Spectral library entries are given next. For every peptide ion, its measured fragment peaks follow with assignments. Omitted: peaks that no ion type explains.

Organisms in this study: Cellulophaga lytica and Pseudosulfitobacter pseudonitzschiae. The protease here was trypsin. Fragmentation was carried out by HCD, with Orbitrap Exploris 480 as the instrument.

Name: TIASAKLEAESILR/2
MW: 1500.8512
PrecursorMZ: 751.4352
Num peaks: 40
159.077 3 internal AS
175.119 12 y1
187.144 65 a2
200.140 8 internal AK
215.139 41 b2
286.176 22 b3
287.173 6 internal SAK
288.204 3 y2
355.198 16 b4-H2O
358.208 5 internal ASAK
373.208 10 b4
400.258 2 internal SAKL
416.252 3 a5
426.235 17 b5-H2O
444.246 8 b5
471.293 6 y4-NH3
488.319 15 y4
529.813 19 y9++
554.329 2 b6-H2O
565.334 9 y10++
572.339 6 b6
600.337 5 y5-NH3
608.849 25 y11++
617.362 10 y5
635.363 9 y12-H2O++
644.367 89 y12++
667.416 7 b7-H2O
685.424 19 b7
688.400 31 y6
700.910 11 y13++
742.427 22 parent-H2O++
799.434 2 y7-H2O
814.466 9 b8
817.442 66 y7
885.506 3 b9
930.526 100 y8
1058.622 52 y9
1129.657 28 y10
1216.691 36 y11
1287.726 56 y12
ID confidence: 0.99

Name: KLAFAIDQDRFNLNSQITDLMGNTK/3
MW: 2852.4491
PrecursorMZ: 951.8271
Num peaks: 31
129.102 100 y1-H2O
147.113 14 y1
242.186 15 b2
248.161 10 y2
313.224 15 b3
419.226 30 y4
460.294 16 b4
531.330 15 b5
550.264 18 y5
644.415 12 b6
663.351 24 y6
759.442 13 b7
879.425 28 y8
926.475 12 y16++
931.483 16 b16++
945.826 18 parent-H2O+++
946.153 46 parent-NH3+++
988.032 10 b17++
992.509 17 y9
1048.027 22 y18++
1096.068 21 b19++
1105.538 31 y19++
1153.573 11 y20-NH3++
1162.076 33 y20++
1188.595 14 y21-H2O++
1189.100 29 y21-H2O++ M+1
1197.595 40 y21++
1271.126 44 y22++
1298.139 14 y23-NH3++
1306.647 87 y23++
1363.193 39 y24++
ID confidence: 0.99

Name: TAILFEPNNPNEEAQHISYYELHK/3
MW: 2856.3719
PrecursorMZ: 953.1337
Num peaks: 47
110.071 8 H immonium
120.081 5 F immonium
145.097 8 a2
173.092 27 b2
199.180 5 internal IL-CO
212.103 5 internal PN
227.176 6 internal IL
233.165 7 internal LF-CO
261.160 8 internal LF
266.162 4 y2-H2O
277.118 6 internal FE
284.172 13 y2
286.176 54 b3
326.146 11 internal PNN
371.266 5 a4
381.250 3 b4-H2O
390.202 5 internal LFE
397.259 6 y3
399.261 15 b4
518.338 4 a5
526.299 4 y4
528.314 4 b5-H2O
546.331 5 b5
657.363 4 b6-H2O
675.372 5 b6
689.363 6 y5
852.423 5 y6
921.440 4 y7-H2O
929.444 24 y15++
939.458 19 y7
977.953 4 y16-NH3++
986.464 11 y16++
1043.491 6 y17++
1052.539 8 y8
1083.504 24 y18-NH3++
1092.019 100 y18++
1147.530 20 y19-H2O++
1156.536 15 y19++
1189.600 10 y9
1221.557 6 y20-NH3++
1230.071 23 y20++
1278.100 3 y21-NH3++
1286.615 10 y21++
1317.657 4 y10
1388.699 5 y11
1517.749 4 y12
1857.866 4 y15
ID confidence: 0.99

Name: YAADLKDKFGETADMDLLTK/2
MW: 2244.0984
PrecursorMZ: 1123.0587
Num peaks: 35
129.102 40 y1-H2O
136.077 15 Y immonium
147.114 18 y1
207.114 13 a2
235.109 25 b2
248.160 36 y2
361.244 30 y3
421.172 40 b4
474.328 42 y4
506.264 20 a5
534.262 21 b5
589.359 13 y5
720.398 36 y6
777.379 44 b7
835.428 11 y7
856.444 14 y15++
886.401 42 b16++
905.476 33 b8
906.466 23 y8
912.976 38 y16++
913.474 50 y16++ M+1
942.945 26 b17++
961.491 12 y17-H2O++
999.495 19 b18++
1006.008 14 y18++
1006.509 22 y18++ M+1
1050.010 12 b19++
1052.550 24 b9
1114.052 47 parent-H2O++
1114.542 100 parent-NH3++
1193.566 44 y11
1238.622 16 b11
1340.642 42 y12
1468.760 23 y13
1583.763 23 y14
ID confidence: 0.99